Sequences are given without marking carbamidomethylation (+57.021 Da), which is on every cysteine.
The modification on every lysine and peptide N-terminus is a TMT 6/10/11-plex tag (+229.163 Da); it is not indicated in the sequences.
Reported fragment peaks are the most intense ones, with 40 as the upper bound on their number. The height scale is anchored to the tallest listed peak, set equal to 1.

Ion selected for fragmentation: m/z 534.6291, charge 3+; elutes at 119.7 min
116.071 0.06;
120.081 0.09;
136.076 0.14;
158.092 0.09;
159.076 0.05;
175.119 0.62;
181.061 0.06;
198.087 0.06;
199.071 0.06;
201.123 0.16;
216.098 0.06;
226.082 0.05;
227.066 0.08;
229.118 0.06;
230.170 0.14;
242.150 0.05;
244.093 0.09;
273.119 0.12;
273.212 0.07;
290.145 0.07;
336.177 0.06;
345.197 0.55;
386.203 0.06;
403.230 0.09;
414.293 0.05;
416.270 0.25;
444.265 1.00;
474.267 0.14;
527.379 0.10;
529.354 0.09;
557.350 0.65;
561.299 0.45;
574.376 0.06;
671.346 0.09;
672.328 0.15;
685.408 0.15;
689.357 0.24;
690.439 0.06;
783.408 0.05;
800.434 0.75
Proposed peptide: DVLQDLQSALDR - 99%
Formula: C65[13C]4H117N18[15N]O24 | Monoisotopic mass: 1600.8623 Da | Mass error: +2.0 ppm | Share of listed intensity explained: 88% | Cleavages seen: 11 of 11 | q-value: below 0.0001 | Taxon: Homo sapiens | Measured neutral mass: 1600.865 Da
Labelled peaks:
ion	m/z
y1-NH3	158.092
internal SA	159.076
y1	175.119
internal QS-H2O	198.087
internal DL-CO	201.123
internal QS	216.098
internal DL	229.118
whole tag	230.170
internal LQ	242.150
internal QD	244.093
y2-NH3	273.119
y2	290.145
y6-H2O^2	336.177
b1	345.197
y3-NH3	386.203
y3	403.230
a2	416.270
b2	444.265
y4	474.267
a3	529.354
b3	557.350
y5	561.299
y6-H2O	671.346
y6-NH3	672.328
b4	685.408
y6	689.357
b5-NH3	783.408
b5	800.434

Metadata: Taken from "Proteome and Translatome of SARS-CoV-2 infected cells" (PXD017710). Sampled organism(s): Homo sapiens. Digested with trypsin. For these measurements the instrument was Q Exactive HF and fragmentation was done by HCD.